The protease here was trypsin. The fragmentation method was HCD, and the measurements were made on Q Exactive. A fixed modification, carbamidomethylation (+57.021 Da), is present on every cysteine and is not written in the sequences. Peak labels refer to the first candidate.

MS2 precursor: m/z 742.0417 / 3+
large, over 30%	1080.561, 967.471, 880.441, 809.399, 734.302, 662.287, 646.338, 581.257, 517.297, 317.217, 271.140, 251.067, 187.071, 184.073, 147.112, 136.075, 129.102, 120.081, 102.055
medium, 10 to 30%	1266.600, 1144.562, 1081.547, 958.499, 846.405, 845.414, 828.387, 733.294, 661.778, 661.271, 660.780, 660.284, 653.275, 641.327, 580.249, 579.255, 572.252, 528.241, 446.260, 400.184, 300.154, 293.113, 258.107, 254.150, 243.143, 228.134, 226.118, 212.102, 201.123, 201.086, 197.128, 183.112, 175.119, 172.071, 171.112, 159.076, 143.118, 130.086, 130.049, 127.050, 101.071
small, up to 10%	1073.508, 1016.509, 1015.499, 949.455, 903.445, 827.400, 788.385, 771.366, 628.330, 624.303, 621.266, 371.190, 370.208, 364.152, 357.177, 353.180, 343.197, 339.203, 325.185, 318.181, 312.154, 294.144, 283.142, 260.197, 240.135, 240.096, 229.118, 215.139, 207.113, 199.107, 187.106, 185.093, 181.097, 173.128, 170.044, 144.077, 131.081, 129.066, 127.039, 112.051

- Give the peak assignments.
  147.112: y1
260.197: y2
317.217: y3
446.260: y4
517.297: y5
646.338: y6
809.399: y7
880.441: y8
967.471: y9
1080.561: y10
172.071: b2
271.140: b3
400.184: b4
528.241: b5
641.327: b6
788.385: b7
845.414: b8
958.499: b9
1144.562: b11
129.102: y1-H2O
130.086: y1-NH3
628.330: y6-H2O
949.455: y9-H2O
624.303: b6-NH3
771.366: b7-NH3
827.400: b8-H2O
828.387: b8-NH3
144.077: a2
243.143: a3
131.081: int. SA-CO
143.118: int. GL-CO
159.076: int. SA
171.112: int. GL
173.128: int. LS-CO
183.112: int. LS-H2O
187.071: int. GE
201.086: int. EA
201.123: int. LS
228.134: int. GLG
229.118: int. VE
240.096: int. EQ-H2O
258.107: int. EQ
293.113: int. YE
300.154: int. LGE
318.181: int. IFG
353.180: int. EQI-H2O
357.177: int. VEQ
364.152: int. AYE
371.190: int. EQI
101.071: immonium Q
102.055: immonium E
120.081: immonium F
136.075: immonium Y

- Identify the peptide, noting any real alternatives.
  NGVEQIFGLGELSAYEAEGLK
Confidence in the match: high